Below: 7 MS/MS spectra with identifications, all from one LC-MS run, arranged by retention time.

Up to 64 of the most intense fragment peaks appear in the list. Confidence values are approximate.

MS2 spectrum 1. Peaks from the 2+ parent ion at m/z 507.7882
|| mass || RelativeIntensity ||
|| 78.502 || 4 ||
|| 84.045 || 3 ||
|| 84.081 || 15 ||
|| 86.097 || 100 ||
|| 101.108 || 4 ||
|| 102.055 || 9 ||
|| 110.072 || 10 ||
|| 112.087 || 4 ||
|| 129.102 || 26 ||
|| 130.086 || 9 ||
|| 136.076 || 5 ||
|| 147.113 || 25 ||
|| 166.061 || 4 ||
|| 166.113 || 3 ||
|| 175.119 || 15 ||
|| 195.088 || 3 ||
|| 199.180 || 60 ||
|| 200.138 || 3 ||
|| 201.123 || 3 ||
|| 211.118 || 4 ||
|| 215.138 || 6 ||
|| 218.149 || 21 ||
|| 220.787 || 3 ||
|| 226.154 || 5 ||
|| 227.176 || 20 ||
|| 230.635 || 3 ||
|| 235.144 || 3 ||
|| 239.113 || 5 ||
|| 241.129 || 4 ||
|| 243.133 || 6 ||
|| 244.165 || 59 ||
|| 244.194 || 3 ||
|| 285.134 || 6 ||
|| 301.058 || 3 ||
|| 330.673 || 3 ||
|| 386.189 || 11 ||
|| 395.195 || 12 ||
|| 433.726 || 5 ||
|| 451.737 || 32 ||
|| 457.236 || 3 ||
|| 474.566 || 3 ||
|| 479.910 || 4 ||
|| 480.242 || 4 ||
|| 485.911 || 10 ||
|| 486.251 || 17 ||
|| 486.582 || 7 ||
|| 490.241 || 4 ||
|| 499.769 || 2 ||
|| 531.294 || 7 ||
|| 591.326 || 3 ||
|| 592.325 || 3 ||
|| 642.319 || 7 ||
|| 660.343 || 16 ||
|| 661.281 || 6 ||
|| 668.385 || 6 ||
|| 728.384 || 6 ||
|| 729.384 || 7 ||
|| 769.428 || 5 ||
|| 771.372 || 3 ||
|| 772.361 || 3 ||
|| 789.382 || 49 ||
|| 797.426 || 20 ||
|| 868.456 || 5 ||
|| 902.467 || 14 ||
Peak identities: 147.113 = y1 +K | 218.149 = y2 +A | 668.385 = b7 | 797.426 = b8 +E | 868.456 = b9 +A | 129.102 = y1-18 | 130.086 = y1-17 | 200.138 = y2-18 | 201.123 = y2-17 | 457.236 = y5-18 | 211.118 = b2-17 | 769.428 = a8 | 84.045 = imm E-18 | 84.081 = imm K-17 | 86.097 = imm L/I | 101.108 = imm K | 102.055 = imm E | 112.087 = imm R-17
Best candidate: ARIQAGAEAK
Estimated confidence: 0.90
Competing matches: none found
Elemental formula: C42H75N15O14; Species: Homo sapiens

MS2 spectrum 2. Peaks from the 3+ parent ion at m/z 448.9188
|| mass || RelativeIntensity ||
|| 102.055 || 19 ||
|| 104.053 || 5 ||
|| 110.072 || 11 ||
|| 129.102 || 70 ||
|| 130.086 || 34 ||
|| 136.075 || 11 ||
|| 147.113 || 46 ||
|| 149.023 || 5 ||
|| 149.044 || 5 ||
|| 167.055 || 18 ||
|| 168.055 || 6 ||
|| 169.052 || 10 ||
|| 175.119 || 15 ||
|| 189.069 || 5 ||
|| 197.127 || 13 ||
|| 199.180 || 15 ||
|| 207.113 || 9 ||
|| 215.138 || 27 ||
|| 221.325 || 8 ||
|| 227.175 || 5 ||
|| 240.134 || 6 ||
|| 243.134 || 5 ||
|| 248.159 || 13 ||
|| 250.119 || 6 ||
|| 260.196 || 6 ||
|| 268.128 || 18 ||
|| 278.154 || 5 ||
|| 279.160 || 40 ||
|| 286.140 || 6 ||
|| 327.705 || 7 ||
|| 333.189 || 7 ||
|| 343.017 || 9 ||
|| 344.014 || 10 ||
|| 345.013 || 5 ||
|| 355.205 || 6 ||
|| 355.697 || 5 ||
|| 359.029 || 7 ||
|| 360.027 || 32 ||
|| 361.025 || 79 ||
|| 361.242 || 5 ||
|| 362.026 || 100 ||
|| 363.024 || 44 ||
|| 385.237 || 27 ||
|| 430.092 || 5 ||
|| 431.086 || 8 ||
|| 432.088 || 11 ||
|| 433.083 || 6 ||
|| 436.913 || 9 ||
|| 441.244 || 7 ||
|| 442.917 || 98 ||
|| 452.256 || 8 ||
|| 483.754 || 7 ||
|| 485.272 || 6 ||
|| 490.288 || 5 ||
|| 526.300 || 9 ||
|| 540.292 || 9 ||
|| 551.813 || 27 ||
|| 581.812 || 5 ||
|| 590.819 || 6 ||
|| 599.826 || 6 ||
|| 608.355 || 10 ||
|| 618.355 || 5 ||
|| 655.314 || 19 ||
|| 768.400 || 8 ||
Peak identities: 147.113 = y1 +K | 248.159 = y2 +T | 361.242 = y3 +L | 490.288 = y4 +E | 618.355 = y5 +Q | 551.813 = y9(2+) | 608.355 = y10(2+) +L | 243.134 = b2 +EL | 599.826 = b10(2+) | 129.102 = y1-18 | 130.086 = y1-17 | 452.256 = b4-18 | 355.205 = b6-18(2+) | 355.697 = b6-17(2+) | 483.754 = b8-18(2+) | 540.292 = b9-18(2+) | 590.819 = b10-18(2+) | 102.055 = a1 | 215.138 = a2 | 442.917 = precursor-18(3+)
Best candidate: ELARKEQELTK
Estimated confidence: 0.99
Competing matches: none found
Elemental formula: C57H101N17O20; Species: Homo sapiens

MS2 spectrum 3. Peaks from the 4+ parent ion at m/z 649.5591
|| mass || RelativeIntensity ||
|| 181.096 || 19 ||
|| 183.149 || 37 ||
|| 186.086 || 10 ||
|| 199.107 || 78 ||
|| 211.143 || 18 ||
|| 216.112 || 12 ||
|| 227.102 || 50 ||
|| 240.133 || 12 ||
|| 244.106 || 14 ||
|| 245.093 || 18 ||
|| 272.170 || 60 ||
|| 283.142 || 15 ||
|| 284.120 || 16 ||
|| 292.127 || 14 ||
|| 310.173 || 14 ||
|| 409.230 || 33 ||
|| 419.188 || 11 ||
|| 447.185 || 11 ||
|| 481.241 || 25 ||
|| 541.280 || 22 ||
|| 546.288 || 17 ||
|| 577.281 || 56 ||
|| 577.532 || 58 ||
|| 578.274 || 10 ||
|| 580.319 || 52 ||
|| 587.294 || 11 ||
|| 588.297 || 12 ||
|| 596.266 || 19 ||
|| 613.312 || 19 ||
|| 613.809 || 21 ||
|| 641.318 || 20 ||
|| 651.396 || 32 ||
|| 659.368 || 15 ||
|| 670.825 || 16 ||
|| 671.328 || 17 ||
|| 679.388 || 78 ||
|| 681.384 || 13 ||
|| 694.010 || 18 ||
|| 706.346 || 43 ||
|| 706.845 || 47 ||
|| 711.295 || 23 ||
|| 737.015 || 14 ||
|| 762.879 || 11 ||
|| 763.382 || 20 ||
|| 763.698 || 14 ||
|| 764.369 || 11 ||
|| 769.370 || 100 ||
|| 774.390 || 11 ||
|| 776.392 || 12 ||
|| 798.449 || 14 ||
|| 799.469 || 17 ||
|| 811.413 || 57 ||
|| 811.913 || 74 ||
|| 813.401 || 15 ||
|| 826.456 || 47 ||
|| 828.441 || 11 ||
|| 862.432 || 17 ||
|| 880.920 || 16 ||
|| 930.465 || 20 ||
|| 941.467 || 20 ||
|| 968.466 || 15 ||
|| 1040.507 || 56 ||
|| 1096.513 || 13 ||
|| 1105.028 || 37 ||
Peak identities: 310.173 = y2 +YK | 481.241 = y4 +GN | 596.266 = y5 +D | 711.295 = y6 +D | 880.920 = y14(2+) | 930.465 = y15(2+) +V | 1040.507 = y17(2+) +GY | 694.010 = y17(3+) | 1105.028 = y18(2+) +E | 737.015 = y18(3+) | 769.370 = y19(3+) +P | 577.281 = y19(4+) | 1096.513 = y18-17(2+) | 447.185 = int(PEGY) | 577.532 = y19(4+) 13C
Best candidate: SAMPEGYVQERTIFFKDDGNYK
Estimated confidence: 0.90
Competing matches: none found
Elemental formula: C116H171N29O37S; Species: Aequorea victoria

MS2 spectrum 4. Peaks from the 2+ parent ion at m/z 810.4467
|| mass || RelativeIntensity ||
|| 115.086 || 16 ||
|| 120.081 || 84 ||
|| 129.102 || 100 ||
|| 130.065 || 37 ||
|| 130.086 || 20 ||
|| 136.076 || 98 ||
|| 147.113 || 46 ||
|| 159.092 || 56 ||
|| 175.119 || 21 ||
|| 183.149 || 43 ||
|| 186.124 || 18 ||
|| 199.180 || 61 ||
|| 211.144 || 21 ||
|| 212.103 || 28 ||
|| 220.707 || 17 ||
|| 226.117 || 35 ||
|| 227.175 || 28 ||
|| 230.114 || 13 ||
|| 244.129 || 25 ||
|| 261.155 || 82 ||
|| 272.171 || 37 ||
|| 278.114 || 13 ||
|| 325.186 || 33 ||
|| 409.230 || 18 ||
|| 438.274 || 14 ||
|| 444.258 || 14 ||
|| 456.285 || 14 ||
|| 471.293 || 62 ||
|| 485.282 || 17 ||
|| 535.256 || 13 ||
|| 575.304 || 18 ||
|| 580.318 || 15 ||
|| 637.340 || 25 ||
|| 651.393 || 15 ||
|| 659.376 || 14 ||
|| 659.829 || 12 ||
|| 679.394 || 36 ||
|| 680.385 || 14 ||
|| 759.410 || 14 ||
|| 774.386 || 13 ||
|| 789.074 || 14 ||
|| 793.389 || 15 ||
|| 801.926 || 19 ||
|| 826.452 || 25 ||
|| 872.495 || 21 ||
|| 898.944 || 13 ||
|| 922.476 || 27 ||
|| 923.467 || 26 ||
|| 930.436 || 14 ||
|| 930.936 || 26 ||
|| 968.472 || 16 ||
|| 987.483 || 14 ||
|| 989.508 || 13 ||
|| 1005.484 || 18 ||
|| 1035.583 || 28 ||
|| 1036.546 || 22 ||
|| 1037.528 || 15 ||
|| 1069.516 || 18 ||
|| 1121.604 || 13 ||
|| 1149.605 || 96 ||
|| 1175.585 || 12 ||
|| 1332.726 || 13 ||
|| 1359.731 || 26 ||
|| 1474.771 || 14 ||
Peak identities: 147.113 = y1 +K | 261.155 = y2 +N | 471.293 = y4 +PL | 1332.726 = y11 | 444.258 = b4 | 759.410 = b7 +PAF | 872.495 = b8 +L | 1149.605 = b10 +YN | 575.304 = b10(2+) | 1359.731 = b12 +PL | 680.385 = b12(2+) | 129.102 = y1-18 | 130.086 = y1-17 | 244.129 = y2-17 | 580.318 = y10-17(2+) | 1121.604 = a10 | 801.926 = precursor-17(2+) | 325.186 = int(NPL) | 120.081 = imm F | 136.076 = imm Y
Best candidate: SVTRPAFLYNPLNK
Estimated confidence: 0.99
Competing matches: none found
Elemental formula: C75H118N20O20; Species: Homo sapiens

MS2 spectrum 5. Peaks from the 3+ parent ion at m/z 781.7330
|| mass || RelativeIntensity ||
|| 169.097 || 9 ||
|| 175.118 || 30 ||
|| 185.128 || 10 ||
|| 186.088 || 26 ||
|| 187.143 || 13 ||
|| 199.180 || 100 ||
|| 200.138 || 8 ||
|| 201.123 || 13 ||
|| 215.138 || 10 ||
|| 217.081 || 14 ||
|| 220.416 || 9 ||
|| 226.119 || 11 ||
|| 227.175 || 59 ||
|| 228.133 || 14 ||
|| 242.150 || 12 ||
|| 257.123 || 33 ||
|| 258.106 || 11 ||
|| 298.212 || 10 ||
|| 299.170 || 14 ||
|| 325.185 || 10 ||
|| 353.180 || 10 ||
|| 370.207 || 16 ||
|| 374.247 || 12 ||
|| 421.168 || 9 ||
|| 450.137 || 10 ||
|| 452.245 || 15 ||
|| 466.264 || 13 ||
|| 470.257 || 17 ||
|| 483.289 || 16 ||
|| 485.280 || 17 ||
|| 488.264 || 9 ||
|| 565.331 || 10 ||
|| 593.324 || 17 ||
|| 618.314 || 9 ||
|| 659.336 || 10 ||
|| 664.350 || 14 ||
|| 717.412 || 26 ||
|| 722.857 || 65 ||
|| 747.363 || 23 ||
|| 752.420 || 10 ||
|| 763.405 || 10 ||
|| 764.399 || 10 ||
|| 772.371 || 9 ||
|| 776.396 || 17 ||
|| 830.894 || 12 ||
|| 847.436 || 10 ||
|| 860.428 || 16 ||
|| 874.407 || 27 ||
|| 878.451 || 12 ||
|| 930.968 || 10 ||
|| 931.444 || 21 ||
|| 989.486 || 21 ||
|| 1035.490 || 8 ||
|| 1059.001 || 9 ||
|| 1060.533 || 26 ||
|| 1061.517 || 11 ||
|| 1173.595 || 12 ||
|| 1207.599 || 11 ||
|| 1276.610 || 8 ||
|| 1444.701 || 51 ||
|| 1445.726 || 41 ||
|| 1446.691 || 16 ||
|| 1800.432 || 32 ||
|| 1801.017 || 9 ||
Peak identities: 175.118 = y1 +R | 374.247 = y3 +KA | 618.314 = y5 +ED | 747.363 = y6 +E | 989.486 = y8 +EI | 1060.533 = y9 +A | 1173.595 = y10 +L | 1276.610 = y11 +C | 1444.701 = y13 +PA | 722.857 = y13(2+) | 830.894 = y15(2+) +SE | 874.407 = y16(2+) +S | 930.968 = y17(2+) +L | 1059.001 = y20(2+) +ANA | 227.175 = b2 +II | 298.212 = b3 +A | 483.289 = b5 +NA | 466.264 = b5-17 | 752.420 = b8-18 | 199.180 = a2 | 169.097 = int(PA) | 185.128 = int(IA) | 186.088 = int(AN) | 200.138 = int(KA) | 201.123 = int(LS) | 217.081 = int(SE) | 257.123 = int(ANA) | 299.170 = int(IAN) | 370.207 = int(IANA)
Best candidate: IIANALSSEPACLAEIEEDKAR
Estimated confidence: 0.99
Competing matches: none found
Elemental formula: C99H167N27O36S; Species: Homo sapiens

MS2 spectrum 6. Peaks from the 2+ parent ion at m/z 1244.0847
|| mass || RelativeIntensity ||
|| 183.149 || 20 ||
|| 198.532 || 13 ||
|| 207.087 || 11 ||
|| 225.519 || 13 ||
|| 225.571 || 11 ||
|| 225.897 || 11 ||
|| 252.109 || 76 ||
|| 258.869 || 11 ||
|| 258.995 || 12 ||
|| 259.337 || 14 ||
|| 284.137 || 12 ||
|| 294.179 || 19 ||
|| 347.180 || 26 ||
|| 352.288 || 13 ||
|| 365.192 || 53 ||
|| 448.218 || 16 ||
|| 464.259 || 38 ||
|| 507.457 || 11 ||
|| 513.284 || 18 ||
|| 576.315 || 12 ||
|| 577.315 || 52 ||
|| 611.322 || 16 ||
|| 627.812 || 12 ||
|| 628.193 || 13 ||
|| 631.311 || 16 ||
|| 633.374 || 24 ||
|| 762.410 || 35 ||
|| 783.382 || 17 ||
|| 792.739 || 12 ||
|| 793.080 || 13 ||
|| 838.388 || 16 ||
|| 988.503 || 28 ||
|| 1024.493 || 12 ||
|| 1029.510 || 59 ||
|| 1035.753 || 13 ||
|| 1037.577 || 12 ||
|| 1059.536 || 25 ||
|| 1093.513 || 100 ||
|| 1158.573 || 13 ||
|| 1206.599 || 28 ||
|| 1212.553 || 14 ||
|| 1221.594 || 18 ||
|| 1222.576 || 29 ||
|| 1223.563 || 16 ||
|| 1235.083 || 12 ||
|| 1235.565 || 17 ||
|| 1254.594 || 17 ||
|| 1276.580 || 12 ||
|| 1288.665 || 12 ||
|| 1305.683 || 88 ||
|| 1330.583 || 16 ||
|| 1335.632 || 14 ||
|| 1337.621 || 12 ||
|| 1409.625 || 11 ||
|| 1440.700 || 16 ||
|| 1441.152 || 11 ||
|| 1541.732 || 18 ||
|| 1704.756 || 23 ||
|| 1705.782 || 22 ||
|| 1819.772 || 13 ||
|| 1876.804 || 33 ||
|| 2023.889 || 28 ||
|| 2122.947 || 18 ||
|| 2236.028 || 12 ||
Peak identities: 633.374 = y5 | 762.410 = y6 +E | 1024.493 = y8 +FD | 1254.594 = y10 +TE | 627.812 = y10(2+) | 1440.700 = y11 +W | 1541.732 = y12 +T | 1876.804 = y15 +GDY | 2023.889 = y16 +F | 2122.947 = y17 +V | 2236.028 = y18 +I | 252.109 = b2 +HN | 365.192 = b3 +I | 464.259 = b4 +V | 611.322 = b5 +F | 783.382 = b7 +GD | 347.180 = b3-18 | 1235.083 = precursor-18(2+) | 1235.565 = precursor-17(2+)
Best candidate: HNIVFGDYTWTEFDEPFLTR
Estimated confidence: 0.99
Competing matches: none found
Elemental formula: C117H159N27O34; Species: Homo sapiens
Probably mixed in: KIGYNPDTVAFVPISGWNGDNM(ox)LEPSANM(ox)PWFK, 3+, precursor 1243.25. Ions: 294.179 = y2 | 576.315 = b5 | 838.388 = y6 | 988.503 = b9 | 1059.536 = b10 | 1093.513 = y9 | 1305.683 = b12 | 1335.632 = y11

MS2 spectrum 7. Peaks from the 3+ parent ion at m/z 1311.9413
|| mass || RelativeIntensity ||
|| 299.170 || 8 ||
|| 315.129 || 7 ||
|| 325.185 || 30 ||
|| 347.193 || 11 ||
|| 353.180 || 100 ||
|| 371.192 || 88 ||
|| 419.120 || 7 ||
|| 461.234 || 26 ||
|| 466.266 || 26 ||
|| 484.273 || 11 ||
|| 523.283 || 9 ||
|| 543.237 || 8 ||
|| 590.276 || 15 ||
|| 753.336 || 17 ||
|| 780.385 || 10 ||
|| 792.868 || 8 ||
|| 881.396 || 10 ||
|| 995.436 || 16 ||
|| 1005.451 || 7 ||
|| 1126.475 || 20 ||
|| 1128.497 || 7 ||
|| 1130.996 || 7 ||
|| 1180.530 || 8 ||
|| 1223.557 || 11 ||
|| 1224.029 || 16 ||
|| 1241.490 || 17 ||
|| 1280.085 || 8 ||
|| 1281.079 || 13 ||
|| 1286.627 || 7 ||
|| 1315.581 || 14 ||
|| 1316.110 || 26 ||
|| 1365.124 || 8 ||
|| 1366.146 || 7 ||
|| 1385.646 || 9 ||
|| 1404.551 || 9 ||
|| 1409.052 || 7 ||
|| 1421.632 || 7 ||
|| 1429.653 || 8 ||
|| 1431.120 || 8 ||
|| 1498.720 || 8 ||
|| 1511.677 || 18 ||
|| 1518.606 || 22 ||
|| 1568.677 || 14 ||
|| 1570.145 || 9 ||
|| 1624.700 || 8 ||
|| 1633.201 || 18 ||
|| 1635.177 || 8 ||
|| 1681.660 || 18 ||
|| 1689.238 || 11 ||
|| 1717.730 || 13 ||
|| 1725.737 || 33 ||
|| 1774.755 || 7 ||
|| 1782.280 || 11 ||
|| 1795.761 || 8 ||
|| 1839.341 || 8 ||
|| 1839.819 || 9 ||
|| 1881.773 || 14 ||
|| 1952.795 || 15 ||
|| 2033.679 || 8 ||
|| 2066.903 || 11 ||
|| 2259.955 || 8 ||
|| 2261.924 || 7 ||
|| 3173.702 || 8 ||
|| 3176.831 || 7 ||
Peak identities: 347.193 = y3 +AEK | 461.234 = y4 +N | 590.276 = y5 +E | 753.336 = y6 +Y | 881.396 = y7 +Q | 995.436 = y8 +N | 1126.475 = y9 +M | 1241.490 = y10 +D | 1404.551 = y11 +Y | 1518.606 = y12 +N | 1681.660 = y13 +Y | 1881.773 = y15 +SL | 1952.795 = y16 +A | 2259.955 = y19 +GHL | 1223.557 = y21(2+) +SV | 1280.085 = y22(2+) +L | 1315.581 = y23(2+) +A | 1365.124 = y24(2+) +V | 1429.653 = y25(2+) +E | 1568.677 = y27(2+) +DY | 1633.201 = y28(2+) +E | 1725.737 = y30(2+) +GQ | 1782.280 = y31(2+) +L | 371.192 = b3 +EQL | 484.273 = b4 +L | 1624.700 = y28-17(2+) | 353.180 = b3-18 | 466.266 = b4-18 | 523.283 = b5-18 | 780.385 = b7-18 | 299.170 = int(LGQ) | 315.129 = int(GQE)
Best candidate: EQLLGQEDYEVALSVGHLASLYNYDMNQYENAEK
Estimated confidence: 0.99
Competing matches: none found
Elemental formula: C172H257N43O61S; Species: Homo sapiens

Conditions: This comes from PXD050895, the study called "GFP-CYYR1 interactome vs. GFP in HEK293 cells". The analysed material came from Homo sapiens. Experimental condition: strain: HEK293; material: cell lysate; extract: GFP-Trap affinity pull-down. Protease used: trypsin. Fragment spectra were generated by HCD and measured on Q Exactive HF-X.